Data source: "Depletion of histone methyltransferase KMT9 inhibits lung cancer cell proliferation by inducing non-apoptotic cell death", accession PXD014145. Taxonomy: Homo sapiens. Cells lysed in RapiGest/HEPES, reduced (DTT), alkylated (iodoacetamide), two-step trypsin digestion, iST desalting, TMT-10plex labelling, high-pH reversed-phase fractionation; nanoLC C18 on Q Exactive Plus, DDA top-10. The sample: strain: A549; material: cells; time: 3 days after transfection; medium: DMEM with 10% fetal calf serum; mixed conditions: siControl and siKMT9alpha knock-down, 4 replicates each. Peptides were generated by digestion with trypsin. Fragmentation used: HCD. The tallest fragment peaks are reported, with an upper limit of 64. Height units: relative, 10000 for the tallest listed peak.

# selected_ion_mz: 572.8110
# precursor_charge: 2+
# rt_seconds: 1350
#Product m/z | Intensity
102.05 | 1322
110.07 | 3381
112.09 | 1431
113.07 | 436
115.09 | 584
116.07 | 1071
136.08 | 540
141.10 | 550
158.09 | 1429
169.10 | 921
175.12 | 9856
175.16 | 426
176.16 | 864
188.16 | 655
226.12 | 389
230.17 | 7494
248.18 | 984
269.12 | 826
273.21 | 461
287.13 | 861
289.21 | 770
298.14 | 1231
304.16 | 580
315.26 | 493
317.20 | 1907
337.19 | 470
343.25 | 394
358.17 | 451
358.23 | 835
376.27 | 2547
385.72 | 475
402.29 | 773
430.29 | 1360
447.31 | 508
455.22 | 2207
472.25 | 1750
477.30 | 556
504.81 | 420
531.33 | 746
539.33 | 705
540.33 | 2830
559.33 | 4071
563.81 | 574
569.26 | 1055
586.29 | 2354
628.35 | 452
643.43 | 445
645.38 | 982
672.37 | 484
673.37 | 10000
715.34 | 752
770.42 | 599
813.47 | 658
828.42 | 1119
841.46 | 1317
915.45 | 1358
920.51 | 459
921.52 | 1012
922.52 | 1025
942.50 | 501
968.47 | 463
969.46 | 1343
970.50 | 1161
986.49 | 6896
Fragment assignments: 175.12 [y1 +R], 304.16 [y2 +E], 472.25 [y4 +PA], 586.29 [y5 +N], 715.34 [y6 +E], 358.17 [y6²⁺], 828.42 [y7 +L], 317.20 [b1 +(tmt)-S], 430.29 [b2 +L], 559.33 [b3 +E], 673.37 [b4 +N], 770.42 [b5 +P], 841.46 [b6 +A], 970.50 [b7 +E], 158.09 [y1-NH3], 287.13 [y2-NH3], 455.22 [y4-NH3], 569.26 [y5-NH3], 289.21 [a1], 402.29 [a2], 531.33 [a3], 645.38 [a4], 813.47 [a6], 942.50 [a7], 563.81 [p-H2O²⁺], 141.10 [internal-PA-CO], 169.10 [internal-PA], 298.14 [internal-PAE], 102.05 [imm E], 112.09 [imm R-NH3], 230.17 [tag ion]
Best candidate: (tmt)-SLENPAER
Chance of being right: 0.99
Calculated mass: 1143.6087 Da; Precursor error: -1.1 ppm; Share of listed intensity explained: 64%; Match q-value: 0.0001; Taxon: Homo sapiens; Observed mass: 1143.607 Da